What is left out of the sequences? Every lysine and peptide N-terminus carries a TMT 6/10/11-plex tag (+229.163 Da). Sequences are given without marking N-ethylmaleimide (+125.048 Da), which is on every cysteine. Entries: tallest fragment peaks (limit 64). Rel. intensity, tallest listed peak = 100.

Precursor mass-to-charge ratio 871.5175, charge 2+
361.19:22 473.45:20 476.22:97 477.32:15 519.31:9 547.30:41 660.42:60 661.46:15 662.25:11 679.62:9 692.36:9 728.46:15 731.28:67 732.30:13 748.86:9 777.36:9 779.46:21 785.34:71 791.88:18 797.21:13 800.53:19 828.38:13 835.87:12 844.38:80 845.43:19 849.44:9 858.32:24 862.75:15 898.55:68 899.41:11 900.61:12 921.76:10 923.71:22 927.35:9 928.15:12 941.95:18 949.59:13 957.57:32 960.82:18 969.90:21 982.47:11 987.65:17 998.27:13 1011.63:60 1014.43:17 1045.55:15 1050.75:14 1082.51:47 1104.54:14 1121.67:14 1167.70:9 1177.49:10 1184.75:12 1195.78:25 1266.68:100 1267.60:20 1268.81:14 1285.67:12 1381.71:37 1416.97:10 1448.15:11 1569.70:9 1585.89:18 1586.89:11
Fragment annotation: 728.46 (y7), 785.34 (y8 +G), 898.55 (y9 +L), 1011.63 (y10 +L), 1082.51 (y11 +A), 1195.78 (y12 +L), 1266.68 (y13 +A), 1381.71 (y14 +D), 361.19 (b1 +M), 476.22 (b2 +D), 547.30 (b3 +A), 660.42 (b4 +L), 731.28 (b5 +A), 844.38 (b6 +L), 957.57 (b7 +L), 1014.43 (b8 +G), 1184.75 (b10 +GL), 519.31 (a3), 862.75 (precursor-18^2+), 477.32 (b2 isotope), 661.46 (b4 isotope), 732.30 (b5 isotope), 845.43 (b6 isotope), 899.41 (y9 isotope), 1267.60 (y13 isotope)
Call: MDALALLGGLVNVAR [99%]
Mods: only the fixed ones
Error: +4.7 ppm
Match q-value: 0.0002
From protein: Progestin and adipoQ receptor family member 4 (Paqr4, Q9JJE4)
Residues: 209-223
Observed mass: 1741.020 Da
Order not shown by the fragments: G9-L10, V11-R15

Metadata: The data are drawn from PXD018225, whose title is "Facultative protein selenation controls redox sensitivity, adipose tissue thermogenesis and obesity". Material from Mus musculus was analysed. For digestion, trypsin was used. Note that the data were acquired on LTQ Orbitrap Velos with CID fragmentation. Fragments were measured at unit resolution, so match them within 0.5 m/z.